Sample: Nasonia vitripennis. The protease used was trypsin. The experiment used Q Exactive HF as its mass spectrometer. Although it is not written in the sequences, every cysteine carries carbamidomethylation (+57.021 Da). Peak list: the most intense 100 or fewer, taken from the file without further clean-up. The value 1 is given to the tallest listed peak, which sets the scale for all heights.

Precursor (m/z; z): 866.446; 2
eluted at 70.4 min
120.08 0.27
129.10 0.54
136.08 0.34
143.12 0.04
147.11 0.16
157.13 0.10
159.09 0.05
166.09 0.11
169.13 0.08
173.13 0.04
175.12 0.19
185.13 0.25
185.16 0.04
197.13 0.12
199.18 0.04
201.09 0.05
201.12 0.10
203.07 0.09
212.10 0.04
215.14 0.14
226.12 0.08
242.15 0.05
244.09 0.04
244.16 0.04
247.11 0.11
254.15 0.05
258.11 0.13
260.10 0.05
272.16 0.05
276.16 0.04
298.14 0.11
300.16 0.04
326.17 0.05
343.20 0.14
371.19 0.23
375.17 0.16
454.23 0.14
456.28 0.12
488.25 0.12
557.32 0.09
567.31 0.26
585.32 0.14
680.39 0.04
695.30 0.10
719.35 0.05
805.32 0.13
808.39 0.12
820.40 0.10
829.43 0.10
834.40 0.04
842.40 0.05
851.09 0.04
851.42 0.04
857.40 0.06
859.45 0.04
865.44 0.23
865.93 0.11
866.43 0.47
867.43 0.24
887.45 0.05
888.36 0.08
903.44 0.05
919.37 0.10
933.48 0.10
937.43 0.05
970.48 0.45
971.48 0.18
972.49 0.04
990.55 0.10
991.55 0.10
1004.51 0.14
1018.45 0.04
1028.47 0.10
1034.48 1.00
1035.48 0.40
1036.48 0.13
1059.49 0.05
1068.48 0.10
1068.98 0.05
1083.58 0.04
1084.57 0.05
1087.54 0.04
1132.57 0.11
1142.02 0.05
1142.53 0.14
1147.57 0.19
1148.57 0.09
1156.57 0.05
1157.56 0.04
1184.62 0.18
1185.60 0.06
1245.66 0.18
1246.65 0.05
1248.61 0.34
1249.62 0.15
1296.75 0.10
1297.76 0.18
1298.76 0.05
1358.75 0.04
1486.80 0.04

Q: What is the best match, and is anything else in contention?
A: IAEGITLPELGM[Oxidation]TQDK [confident, 99%]

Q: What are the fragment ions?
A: 147.11 = y1 | 695.30 = y6 | 808.39 = y7 | 937.43 = y8 | 1034.48 = y9 | 1147.57 = y10 | 1248.61 = y11 | 185.13 = b2 | 371.19 = b4 | 585.32 = b6 | 129.10 = y1-H2O | 970.48 = y9-CH4SO | 1184.62 = y11-CH4SO | 567.31 = b6-H2O | 157.13 = a2 | 343.20 = a4 | 254.15 = GIT-H2O internal | 258.11 = AEG internal | 272.16 = GIT internal | 300.16 = EGI internal | 971.48 = y9-CH4SO 13C | 972.49 = y9-CH4SO 13C2 | 1035.48 = y9 13C | 1148.57 = y10 13C | 1249.62 = y11 13C

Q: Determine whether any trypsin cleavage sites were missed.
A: There are none.

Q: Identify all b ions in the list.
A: b2, b4 and b6.

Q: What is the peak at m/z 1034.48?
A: The peak at m/z 1034.48 is y9: the last 9 residues (PELGMTQDK), charge 1+.